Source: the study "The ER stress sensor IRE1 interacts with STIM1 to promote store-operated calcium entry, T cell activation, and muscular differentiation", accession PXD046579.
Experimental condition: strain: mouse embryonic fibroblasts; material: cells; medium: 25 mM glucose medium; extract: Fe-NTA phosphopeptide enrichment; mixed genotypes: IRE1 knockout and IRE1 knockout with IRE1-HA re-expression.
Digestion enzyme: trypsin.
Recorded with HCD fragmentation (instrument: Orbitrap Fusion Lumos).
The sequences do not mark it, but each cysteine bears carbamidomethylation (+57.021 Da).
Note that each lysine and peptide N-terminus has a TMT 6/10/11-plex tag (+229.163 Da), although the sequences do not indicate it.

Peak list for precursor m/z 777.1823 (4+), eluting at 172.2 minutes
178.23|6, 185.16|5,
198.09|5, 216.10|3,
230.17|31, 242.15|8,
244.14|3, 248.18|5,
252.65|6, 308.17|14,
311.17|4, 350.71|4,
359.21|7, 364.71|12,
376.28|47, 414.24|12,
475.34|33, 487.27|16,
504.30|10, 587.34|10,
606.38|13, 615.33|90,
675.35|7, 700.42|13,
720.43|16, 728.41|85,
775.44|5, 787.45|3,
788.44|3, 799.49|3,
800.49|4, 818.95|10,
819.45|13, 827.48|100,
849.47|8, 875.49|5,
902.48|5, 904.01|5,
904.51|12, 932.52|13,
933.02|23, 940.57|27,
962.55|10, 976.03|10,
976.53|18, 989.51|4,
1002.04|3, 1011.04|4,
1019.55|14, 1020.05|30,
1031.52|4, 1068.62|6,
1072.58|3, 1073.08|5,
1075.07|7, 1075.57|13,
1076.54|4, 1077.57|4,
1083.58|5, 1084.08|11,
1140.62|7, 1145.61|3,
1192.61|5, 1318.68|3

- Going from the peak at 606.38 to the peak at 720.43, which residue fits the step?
  Delta = 114.05; match: asparagine (N) (residue mass 114.04).

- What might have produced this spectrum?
  EQQIVIQSSGGLSKDDIENMVK
Estimated confidence: secure, 99%

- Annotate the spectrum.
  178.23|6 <?>, 185.16|5 <?>,
198.09|5 <int(QS-H2O)>, 216.10|3 <int(QS)>,
230.17|31 <cleaved tag>, 242.15|8 <int(QI)>,
244.14|3 <?>, 248.18|5 <?>,
252.65|6 <?>, 308.17|14 <?>,
311.17|4 <?>, 350.71|4 <?>,
359.21|7 <b1>, 364.71|12 <?>,
376.28|47 <y1>, 414.24|12 <?>,
475.34|33 <y2>, 487.27|16 <b2>,
504.30|10 <?>, 587.34|10 <a3>,
606.38|13 <y3>, 615.33|90 <b3>,
675.35|7 <int(SKDD)>, 700.42|13 <a4>,
720.43|16 <y4>, 728.41|85 <b4>,
775.44|5 <y9²⁺>, 787.45|3 <?>,
788.44|3 <?>, 799.49|3 <a5>,
800.49|4 <?>, 818.95|10 <y10²⁺>,
819.45|13 <y10²⁺+i>, 827.48|100 <b5>,
849.47|8 <y5>, 875.49|5 <y11²⁺>,
902.48|5 <?>, 904.01|5 <y12²⁺>,
904.51|12 <?>, 932.52|13 <y13²⁺>,
933.02|23 <y13²⁺+i>, 940.57|27 <b6>,
962.55|10 <y6>, 976.03|10 <y14²⁺>,
976.53|18 <y14²⁺+i>, 989.51|4 <?>,
1002.04|3 <?>, 1011.04|4 <y15-NH3²⁺>,
1019.55|14 <y15²⁺>, 1020.05|30 <y15²⁺+i>,
1031.52|4 <?>, 1068.62|6 <b7>,
1072.58|3 <b16²⁺>, 1073.08|5 <b16²⁺+i>,
1075.07|7 <y16-NH3²⁺>, 1075.57|13 <y16-NH3²⁺+i>,
1076.54|4 <?>, 1077.57|4 <?>,
1083.58|5 <y16²⁺>, 1084.08|11 <y16²⁺+i>,
1140.62|7 <?>, 1145.61|3 <?>,
1192.61|5 <y8>, 1318.68|3 <?>

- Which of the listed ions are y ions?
  y1, y2, y3, y4, y5, y6, y8, y9, y10, y11, y12, y13, y14, y15 and y16.